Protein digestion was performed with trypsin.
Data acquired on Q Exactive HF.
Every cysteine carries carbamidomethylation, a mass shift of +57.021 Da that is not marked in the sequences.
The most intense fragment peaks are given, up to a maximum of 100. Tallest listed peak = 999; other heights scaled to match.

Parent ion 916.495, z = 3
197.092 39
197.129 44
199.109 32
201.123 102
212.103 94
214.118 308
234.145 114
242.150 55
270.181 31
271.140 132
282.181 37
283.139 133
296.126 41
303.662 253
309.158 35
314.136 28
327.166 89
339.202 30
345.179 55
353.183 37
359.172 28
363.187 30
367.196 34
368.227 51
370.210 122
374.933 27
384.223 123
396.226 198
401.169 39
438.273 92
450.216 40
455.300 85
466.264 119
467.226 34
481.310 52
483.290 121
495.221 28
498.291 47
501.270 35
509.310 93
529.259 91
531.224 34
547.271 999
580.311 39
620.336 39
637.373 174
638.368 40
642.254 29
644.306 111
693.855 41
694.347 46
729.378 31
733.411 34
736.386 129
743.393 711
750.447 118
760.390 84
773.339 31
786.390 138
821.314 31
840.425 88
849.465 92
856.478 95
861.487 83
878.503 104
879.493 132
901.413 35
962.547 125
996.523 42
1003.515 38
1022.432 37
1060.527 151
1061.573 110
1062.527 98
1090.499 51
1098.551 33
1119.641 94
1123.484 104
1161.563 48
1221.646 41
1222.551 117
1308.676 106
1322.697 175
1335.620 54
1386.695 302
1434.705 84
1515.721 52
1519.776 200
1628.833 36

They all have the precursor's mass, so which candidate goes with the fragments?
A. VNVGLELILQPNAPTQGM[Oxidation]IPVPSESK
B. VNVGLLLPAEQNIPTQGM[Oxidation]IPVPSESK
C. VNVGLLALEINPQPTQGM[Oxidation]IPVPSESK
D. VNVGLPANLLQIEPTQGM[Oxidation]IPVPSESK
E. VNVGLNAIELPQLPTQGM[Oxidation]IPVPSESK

Candidate D: VNVGLPANLLQIEPTQGM[Oxidation]IPVPSESK. Matches among the b and y ions: 15 for A, 13 for B, 13 for C, 17 for D and 13 for E.

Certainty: 98%
Peak identities: 197.092 = b2-NH3 | 197.129 = internal PV | 199.109 = internal PT | 214.118 = b2 | 234.145 = y2 | 242.150 = internal LQ | 270.181 = internal VGL | 271.140 = internal NVG | 282.181 = internal LPA | 283.139 = internal PAN | 296.126 = internal PSE-H2O | 309.158 = internal PTQ-H2O | 314.136 = internal PSE | 327.166 = internal PTQ | 339.202 = internal GLPA | 345.179 = y3-H2O | 353.183 = b4-NH3 | 363.187 = y3 | 370.210 = b4 | 384.223 = internal NVGL | 396.226 = internal LPAN | 401.169 = internal PSES | 450.216 = y4 | 455.300 = a5 | 466.264 = b5-NH3 | 483.290 = b5 | 509.310 = internal PANLL | 529.259 = y5-H2O | 531.224 = internal PTQGM[Oxidation] | 547.271 = y5 | 644.306 = internal PTQGM[Oxidation]I | 693.855 = y13++ | 743.393 = y7 | 856.478 = y8 | 861.487 = b9-NH3 | 878.503 = b9 | 1003.515 = y9 | 1060.527 = y10 | 1119.641 = b11 | 1322.697 = y13-CH4SO | 1386.695 = y13 | 1515.721 = y14 | 1628.833 = y15
Probable co-eluting peptide: SLNPNSCVLIVDDFLK (2+, m/z 917.48): 201.123 = b2 | 736.386 = y6 | 849.465 = y7 | 1221.646 = y10 | 1519.776 = y13